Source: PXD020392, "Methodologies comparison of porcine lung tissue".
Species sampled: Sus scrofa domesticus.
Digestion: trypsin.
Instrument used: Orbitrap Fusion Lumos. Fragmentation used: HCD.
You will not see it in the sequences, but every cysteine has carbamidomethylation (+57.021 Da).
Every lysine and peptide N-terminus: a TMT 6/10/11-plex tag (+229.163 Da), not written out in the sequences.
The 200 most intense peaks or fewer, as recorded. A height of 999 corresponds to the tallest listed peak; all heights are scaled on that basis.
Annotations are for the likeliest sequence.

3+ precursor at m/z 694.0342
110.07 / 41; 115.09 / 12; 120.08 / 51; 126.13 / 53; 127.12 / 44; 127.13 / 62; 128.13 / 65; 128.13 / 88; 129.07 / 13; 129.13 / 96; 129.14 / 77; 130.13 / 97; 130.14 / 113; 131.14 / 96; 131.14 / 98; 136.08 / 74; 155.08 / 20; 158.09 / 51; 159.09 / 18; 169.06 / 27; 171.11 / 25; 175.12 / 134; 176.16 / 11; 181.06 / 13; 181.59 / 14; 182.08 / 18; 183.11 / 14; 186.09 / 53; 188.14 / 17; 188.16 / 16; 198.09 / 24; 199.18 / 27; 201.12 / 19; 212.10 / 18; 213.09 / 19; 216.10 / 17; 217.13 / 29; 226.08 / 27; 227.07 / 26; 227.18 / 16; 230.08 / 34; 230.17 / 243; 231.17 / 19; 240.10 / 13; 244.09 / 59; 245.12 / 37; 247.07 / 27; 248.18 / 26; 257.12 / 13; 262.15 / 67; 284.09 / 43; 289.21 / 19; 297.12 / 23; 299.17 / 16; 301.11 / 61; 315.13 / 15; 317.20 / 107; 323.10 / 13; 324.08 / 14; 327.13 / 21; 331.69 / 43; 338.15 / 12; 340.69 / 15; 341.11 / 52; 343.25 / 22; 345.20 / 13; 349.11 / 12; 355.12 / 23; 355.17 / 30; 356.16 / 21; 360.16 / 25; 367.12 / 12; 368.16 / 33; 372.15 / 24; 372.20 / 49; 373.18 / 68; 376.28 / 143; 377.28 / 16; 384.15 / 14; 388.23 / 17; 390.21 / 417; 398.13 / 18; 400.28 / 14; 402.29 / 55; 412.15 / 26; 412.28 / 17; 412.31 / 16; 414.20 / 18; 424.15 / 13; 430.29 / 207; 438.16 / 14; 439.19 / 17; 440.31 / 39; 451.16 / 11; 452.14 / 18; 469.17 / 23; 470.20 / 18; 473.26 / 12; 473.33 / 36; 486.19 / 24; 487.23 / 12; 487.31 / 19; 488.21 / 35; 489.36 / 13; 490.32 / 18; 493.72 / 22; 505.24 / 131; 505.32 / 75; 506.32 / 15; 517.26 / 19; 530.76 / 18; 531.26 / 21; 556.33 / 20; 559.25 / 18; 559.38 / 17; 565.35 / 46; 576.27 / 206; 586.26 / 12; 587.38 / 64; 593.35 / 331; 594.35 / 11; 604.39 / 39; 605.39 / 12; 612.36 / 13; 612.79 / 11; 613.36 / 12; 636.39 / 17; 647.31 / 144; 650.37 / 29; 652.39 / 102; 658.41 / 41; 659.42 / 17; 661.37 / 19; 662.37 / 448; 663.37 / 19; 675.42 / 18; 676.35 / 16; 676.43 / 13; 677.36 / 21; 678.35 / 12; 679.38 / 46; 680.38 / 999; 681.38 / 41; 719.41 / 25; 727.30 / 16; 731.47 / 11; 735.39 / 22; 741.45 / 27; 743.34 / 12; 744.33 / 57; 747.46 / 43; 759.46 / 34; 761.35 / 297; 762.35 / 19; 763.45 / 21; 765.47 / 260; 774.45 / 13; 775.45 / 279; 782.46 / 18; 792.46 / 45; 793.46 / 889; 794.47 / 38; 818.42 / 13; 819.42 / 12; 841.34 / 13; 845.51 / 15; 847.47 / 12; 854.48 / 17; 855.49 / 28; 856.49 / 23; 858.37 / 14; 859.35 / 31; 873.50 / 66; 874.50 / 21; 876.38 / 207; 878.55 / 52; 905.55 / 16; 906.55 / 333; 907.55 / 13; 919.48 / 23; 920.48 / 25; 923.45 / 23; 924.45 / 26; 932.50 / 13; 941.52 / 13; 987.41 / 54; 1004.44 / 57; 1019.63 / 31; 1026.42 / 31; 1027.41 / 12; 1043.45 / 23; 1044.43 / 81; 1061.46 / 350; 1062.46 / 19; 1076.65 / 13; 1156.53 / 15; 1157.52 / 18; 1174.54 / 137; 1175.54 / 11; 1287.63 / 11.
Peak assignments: 126.13 is tag reporter; 127.12 is tag reporter; 127.13 is tag reporter; 128.13 is tag reporter; 128.13 is tag reporter; 129.13 is tag reporter; 129.14 is tag reporter; 130.13 is tag reporter; 130.14 is tag reporter; 131.14 is tag reporter; 131.14 is tag reporter; 136.08 is immonium Y; 158.09 is y1-NH3; 171.11 is LG internal; 175.12 is y1; 183.11 is SL-H2O internal; 186.09 is GQ internal; 198.09 is QS-H2O internal; 199.18 is LI-CO internal; 201.12 is SL internal; 216.10 is QS internal; 227.18 is LI internal; 230.08 is DN internal; 230.17 is intact tag; 231.17 is intact tag isotope; 244.09 is QD internal; 245.12 is y2-NH3; 257.12 is NAA internal; 262.15 is y2; 289.21 is a1; 299.17 is LGQ internal; 301.11 is GQD internal; 315.13 is ADQ internal; 317.20 is b1; 372.15 is DNAA internal; 372.20 is y3-H2O; 373.18 is y3-NH3; 390.21 is y3; 402.29 is a2; 412.28 is b2-H2O; 414.20 is LGQD internal; 430.29 is b2; 487.23 is y4-H2O; 488.21 is y4-NH3; 493.72 is y9-H2O++; 505.24 is y4; 559.25 is y5-NH3; 565.35 is a3; 576.27 is y5; 593.35 is b3; 594.35 is b3 isotope; 647.31 is y6; 652.39 is a4; 662.37 is b4-H2O; 663.37 is b4-H2O isotope; 680.38 is b4; 681.38 is b4 isotope; 743.34 is y7-H2O; 744.33 is y7-NH3; 761.35 is y7; 762.35 is y7 isotope; 765.47 is a5; 775.45 is b5-H2O; 793.46 is b5; 794.47 is b5 isotope; 858.37 is y8-H2O; 859.35 is y8-NH3; 876.38 is y8; 878.55 is a6; 906.55 is b6; 907.55 is b6 isotope; 987.41 is y9-NH3; 1004.44 is y9; 1019.63 is b7; 1043.45 is y10-H2O; 1044.43 is y10-NH3; 1061.46 is y10; 1062.46 is y10 isotope; 1076.65 is b8; 1156.53 is y11-H2O; 1157.52 is y11-NH3; 1174.54 is y11; 1175.54 is y11 isotope; 1287.63 is y12
Assignment: SIYSLILGQDNAADQSR, probability 0.99
Chemical formula: C86[13C]4H147N24[15N]O31
Share of listed intensity explained: 77%
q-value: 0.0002
Neutral mass: 2079.081 Da
Stretches of unproven order: none